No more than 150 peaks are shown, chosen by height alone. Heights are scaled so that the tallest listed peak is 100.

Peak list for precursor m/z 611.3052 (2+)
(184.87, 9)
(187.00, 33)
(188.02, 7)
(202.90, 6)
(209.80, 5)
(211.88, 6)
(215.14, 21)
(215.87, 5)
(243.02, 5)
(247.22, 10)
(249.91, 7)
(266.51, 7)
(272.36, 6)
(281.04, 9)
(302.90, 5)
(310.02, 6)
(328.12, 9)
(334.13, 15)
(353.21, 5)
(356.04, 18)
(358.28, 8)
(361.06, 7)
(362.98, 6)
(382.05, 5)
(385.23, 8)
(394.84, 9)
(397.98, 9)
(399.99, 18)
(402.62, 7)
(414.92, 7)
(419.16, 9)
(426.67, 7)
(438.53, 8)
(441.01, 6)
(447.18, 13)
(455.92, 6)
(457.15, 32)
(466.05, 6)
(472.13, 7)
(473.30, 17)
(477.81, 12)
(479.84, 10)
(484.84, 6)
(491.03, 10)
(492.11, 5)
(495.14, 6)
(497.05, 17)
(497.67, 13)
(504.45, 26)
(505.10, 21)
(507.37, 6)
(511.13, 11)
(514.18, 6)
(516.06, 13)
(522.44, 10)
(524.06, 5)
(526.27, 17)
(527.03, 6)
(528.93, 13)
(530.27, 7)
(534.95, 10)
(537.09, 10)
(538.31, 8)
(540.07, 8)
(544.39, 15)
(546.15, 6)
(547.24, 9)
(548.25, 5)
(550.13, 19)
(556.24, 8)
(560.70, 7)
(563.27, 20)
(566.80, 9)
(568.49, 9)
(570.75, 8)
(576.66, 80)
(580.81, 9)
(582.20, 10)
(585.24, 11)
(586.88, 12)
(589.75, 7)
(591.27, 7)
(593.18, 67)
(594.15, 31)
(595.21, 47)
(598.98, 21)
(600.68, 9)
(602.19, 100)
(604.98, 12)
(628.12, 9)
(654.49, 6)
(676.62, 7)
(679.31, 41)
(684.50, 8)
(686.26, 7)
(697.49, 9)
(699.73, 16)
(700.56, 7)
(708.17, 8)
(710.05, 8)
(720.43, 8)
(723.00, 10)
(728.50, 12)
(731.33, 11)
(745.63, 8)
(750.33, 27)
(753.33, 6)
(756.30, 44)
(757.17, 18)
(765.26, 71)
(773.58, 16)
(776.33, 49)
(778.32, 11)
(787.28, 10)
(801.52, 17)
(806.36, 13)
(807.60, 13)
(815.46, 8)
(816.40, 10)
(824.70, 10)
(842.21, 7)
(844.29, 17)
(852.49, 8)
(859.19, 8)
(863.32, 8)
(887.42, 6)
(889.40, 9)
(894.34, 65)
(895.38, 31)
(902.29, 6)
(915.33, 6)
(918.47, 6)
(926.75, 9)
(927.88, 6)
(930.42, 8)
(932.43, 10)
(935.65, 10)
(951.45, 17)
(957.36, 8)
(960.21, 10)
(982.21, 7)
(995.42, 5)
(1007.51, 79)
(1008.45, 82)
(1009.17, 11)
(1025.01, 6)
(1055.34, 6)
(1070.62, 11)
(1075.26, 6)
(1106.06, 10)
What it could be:
1. TLLEGVDMTDK - secure
PTMs: none
Monoisotopic mass: 1220.5959 Da
Error: -0.0 ppm
Observed mass: 1220.596 Da
Residues the ladder does not order: T1-L2, V6-K11
Fragment ions: y6 (708.17), y7 (765.26), y8 (894.34), y9 (1007.51), b2 (215.14), b3 (328.12), b4 (457.15), b5 (514.18), y5-H2O (591.27), a2 (187.00), parent-H2O++ (602.19), y8 13C (895.38)

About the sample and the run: Cleavage enzyme: trypsin. Fragmentation | CID. The fragment scans are low resolution (about ±0.5 m/z).